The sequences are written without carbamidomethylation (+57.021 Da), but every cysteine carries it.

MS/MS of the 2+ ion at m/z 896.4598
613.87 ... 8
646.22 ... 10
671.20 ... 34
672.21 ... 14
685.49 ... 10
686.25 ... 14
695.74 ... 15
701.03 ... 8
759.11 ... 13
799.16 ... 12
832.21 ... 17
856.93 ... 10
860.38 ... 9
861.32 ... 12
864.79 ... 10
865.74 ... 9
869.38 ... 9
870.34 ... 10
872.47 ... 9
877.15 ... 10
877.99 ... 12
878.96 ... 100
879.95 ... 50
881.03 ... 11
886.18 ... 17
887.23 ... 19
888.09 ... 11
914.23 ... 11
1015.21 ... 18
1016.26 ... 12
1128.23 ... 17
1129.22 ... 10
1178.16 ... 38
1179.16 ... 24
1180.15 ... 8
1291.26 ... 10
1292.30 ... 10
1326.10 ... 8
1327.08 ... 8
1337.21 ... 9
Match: GAATEAYLESKPVQEAK (prob. 0.90)
Modifications: none; Formula: C78H126N20O28; Calculated mass: 1790.9050 Da; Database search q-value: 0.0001; Observed mass: 1790.905 Da
Peak annotations:
mz,ion
671.20,y6
799.16,y7
886.18,y8
1015.21,y9
1128.23,y10
1291.26,y11
832.21,y15^2
759.11,b8-H2O
646.22,y11^2 or b7-H2O
887.23,parent-H2O^2
672.21,y6 M+1
1016.26,y9 M+1
1129.22,y10 M+1
1292.30,y11 M+1

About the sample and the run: The protease used was trypsin. These are CID spectra. Fragment m/z values are accurate only to about 0.5.